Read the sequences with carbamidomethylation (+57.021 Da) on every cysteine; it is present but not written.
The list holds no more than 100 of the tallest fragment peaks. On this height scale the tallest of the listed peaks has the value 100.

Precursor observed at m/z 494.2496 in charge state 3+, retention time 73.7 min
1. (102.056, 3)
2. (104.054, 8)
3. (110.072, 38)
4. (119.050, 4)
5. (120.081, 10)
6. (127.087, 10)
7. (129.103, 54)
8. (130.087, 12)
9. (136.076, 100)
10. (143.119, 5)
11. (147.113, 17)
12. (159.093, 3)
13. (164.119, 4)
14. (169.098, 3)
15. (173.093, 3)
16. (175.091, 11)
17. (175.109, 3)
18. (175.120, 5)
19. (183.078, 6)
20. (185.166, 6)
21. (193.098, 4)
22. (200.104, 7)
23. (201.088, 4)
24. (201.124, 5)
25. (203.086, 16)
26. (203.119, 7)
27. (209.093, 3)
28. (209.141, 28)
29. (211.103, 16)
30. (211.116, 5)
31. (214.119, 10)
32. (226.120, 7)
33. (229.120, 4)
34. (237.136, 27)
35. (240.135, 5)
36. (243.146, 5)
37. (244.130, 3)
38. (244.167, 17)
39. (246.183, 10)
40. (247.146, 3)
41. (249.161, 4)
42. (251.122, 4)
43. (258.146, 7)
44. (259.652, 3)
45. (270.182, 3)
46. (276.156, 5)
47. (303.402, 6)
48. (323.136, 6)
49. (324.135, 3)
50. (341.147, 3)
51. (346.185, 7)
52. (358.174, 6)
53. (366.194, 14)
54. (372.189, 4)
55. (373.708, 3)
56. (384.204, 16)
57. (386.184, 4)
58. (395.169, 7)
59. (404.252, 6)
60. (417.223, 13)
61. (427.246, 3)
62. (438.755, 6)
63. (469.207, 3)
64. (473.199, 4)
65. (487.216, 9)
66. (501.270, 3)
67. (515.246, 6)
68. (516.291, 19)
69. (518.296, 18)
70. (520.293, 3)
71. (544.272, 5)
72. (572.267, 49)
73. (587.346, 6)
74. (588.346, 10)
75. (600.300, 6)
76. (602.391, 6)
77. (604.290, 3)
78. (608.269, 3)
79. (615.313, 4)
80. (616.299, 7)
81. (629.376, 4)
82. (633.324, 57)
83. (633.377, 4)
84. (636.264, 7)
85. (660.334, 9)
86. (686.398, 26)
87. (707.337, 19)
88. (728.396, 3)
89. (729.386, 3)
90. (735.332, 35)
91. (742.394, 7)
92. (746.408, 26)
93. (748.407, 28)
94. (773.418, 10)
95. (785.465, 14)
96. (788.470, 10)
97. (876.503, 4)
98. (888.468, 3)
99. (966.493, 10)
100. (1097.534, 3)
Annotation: Imm-E (102.06); Imm-M (104.05); Imm-H (110.07); Imm-F (120.08); y1-H2O (129.10); y1-NH3 (130.09); Imm-Y (136.08); y1 (147.11); internal ID-CO (201.12); a2 (209.14); internal ID (229.12); b2 (237.14); internal NK (243.15); internal VF (247.15); y2-H2O (258.15); y4^2 (259.65); y2 (276.16); internal DNK (358.17); b3-H2O (366.19); internal NKE (372.19); y6^2 (373.71); b3 (384.20); y3 (404.25); internal DNKE (487.22); y4-NH3 (501.27); b4 (515.25); y4 (518.30); a5 (544.27); b5 (572.27); y5-H2O (615.31); y5-NH3 (616.30); y5 (633.32); a6 (707.34); y6-H2O (728.40); y6-NH3 (729.39); b6 (735.33); y6 (746.41); y8 (966.49); y9 (1097.53)
Matches: {"HVFMGYIDNKEK": 0.99}
PTMs: none; Molecular formula: C67H101N17O19S; Error: +6.0 ppm; Matched intensity: 59%; Cleavages seen: 10 of 11; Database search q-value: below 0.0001; Source protein: Very long-chain-fatty-acid--CoA ligase bubblegum (bgm, Q9V3S9); Neutral mass: 1479.727 Da; Order taken from the database: H1-V2

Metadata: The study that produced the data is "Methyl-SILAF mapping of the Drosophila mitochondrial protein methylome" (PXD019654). Derived from Drosophila melanogaster. Enzyme: trypsin. Fragmentation: HCD.